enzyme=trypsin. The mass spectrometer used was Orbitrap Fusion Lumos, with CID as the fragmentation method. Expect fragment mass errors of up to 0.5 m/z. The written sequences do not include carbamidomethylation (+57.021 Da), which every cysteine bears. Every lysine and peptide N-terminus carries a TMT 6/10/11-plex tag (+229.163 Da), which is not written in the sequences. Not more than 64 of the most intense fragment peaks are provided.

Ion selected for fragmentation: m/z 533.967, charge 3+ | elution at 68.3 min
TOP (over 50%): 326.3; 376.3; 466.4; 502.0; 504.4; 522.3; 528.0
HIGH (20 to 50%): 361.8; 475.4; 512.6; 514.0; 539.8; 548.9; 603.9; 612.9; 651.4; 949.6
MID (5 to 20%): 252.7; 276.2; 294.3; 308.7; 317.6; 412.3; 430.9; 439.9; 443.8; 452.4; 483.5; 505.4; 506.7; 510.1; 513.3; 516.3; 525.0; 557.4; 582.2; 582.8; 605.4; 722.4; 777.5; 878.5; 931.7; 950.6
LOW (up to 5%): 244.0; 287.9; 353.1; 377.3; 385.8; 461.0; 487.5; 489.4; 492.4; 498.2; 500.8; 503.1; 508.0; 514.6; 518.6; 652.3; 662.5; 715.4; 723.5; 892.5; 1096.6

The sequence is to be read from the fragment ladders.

The precursor ion (m/z 533.967, charge 3+) has a neutral mass of 1598.879 Da.

y series (read from the C-terminus; start 19.018, water plus a proton):
y1 376.3: +357.3 = K(+229.16)
y2 504.4: +128.1 = Q
y3 651.4: +147.0 = tentatively F, or M(+15.99)
y4 722.4: +71.0 = A
MH+ - last y ion: 877.5 = an unresolved gap

Reading the b ions from the N-terminus, with a proton (1.007) as the start:
b2 492.4: +491.4 = perhaps D + F, or D + M(+15.99), or M + M, or V + Y, after taking off the terminal +229.16 (order unknown)
b3 605.4: +113.0 = L/I
b4 662.5: +57.1 = G
b5 777.5: +115.0 = D
b6 878.5: +101.0 = T
b7 949.6: +71.1 = A
b8 1096.6: +147.0 = tentatively F, or M(+15.99)
Last b ion to whole peptide (MH+, less water): 485.3 = perhaps K(+229.16) + Q (order unknown)

Result: <491.4>LGDTA<147.0>QK, incomplete where a mass is shown. Leu and Ile weigh the same, so both are written L.

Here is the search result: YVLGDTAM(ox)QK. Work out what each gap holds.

491.4 Da is (tmt)-YV, whose residues add up to 491.295.
147.0 Da is M(ox), whose residues add up to 147.035.
The peptide's calculated mass is 1598.874 Da.

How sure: confident, 99%
Interpreted peaks:
252.7 → y2^2+
326.3 → y3^2+
361.8 → y4^2+
376.3 → y1
377.3 → y1 M+1
412.3 → y5^2+
430.9 → b6-H2O^2+
439.9 → b6^2+
466.4 → b7-H2O^2+
475.4 → b7^2+
492.4 → b2
504.4 → y2
505.4 → y2 M+1
528.0 → p-H2O^3+
539.8 → b8-H2O^2+
548.9 → b8^2+
603.9 → b9-H2O^2+
605.4 → b3
612.9 → b9^2+
651.4 → y3
652.3 → y3 M+1
662.5 → b4
722.4 → y4
723.5 → y4 M+1
777.5 → b5
878.5 → b6
949.6 → b7
950.6 → b7 M+1
1096.6 → b8